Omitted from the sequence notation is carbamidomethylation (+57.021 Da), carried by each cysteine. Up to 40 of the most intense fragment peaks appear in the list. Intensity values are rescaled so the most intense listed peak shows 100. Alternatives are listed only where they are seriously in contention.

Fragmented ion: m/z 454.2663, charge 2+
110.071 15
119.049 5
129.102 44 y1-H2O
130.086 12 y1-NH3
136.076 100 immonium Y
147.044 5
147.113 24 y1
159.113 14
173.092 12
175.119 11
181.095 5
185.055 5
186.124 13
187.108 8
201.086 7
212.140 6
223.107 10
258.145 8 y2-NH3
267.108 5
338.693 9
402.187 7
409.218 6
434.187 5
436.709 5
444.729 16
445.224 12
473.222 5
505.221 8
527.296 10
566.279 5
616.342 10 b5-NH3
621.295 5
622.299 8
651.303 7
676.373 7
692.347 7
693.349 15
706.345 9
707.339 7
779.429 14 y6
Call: KYEIVQK [probable, 90%]
Modified residues: none | Chemical formula: C42H70N10O12 | Calculated mass: 906.5175 Da | Explained intensity: 43%

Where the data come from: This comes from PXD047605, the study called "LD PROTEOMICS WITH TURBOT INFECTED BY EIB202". The analysed material came from Scophthalmus maximus. Sample details: material: liver lipid droplets; time: 48 hours post-injection; treatment: PBS injection (control). Proteolysis: trypsin. Data were collected with HCD fragmentation on Q Exactive HF.